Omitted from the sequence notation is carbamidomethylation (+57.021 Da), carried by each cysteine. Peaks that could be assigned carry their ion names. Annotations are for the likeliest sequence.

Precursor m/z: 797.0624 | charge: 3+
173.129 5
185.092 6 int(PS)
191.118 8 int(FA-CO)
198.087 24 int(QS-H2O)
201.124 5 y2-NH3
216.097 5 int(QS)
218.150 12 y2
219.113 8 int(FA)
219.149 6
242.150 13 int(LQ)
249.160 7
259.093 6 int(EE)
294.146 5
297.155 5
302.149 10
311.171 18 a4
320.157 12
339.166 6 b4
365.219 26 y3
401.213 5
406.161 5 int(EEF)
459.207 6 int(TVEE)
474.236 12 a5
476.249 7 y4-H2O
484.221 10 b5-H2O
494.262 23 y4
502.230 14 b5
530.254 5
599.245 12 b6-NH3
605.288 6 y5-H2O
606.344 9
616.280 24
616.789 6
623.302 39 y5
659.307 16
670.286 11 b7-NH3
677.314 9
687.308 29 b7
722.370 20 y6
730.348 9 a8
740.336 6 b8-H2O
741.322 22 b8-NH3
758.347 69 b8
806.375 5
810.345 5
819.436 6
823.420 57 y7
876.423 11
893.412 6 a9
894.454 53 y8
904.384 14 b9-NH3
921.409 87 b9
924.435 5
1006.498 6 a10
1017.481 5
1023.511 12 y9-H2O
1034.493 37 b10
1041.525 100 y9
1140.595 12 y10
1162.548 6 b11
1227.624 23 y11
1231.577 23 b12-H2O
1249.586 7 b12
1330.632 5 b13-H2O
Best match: PGPSYNAAYLQSVFATVEEFAK
Probability: 0.99
Chemical formula: C111H161N25O34
Theoretical neutral mass: 2388.1638 Da
Error: +0.7 ppm
Bonds covered: 16 of 21
Protein: 1,3-beta-glucanosyltransferase (BJF96_g5848, A0A2J8CNV3)
Residues: 135-156
Neutral mass: 2388.165 Da
Specificity: one end was not made by the enzyme
Order not fixed by the main ion series: P1-S4, N6-A7, A21-K22

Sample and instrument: The sample was obtained from Verticillium dahliae JR2. Recorded for this sample: strain: JR2; material: mycelium; medium: potato dextrose medium; time: 5 days growth; extract: GFP-Trap pull-down eluate. Peptides were generated by digestion with trypsin. Acquisition was done on Q Exactive HF. Processing: isotope clusters collapsed and converted to charge 1; other peaks left as measured.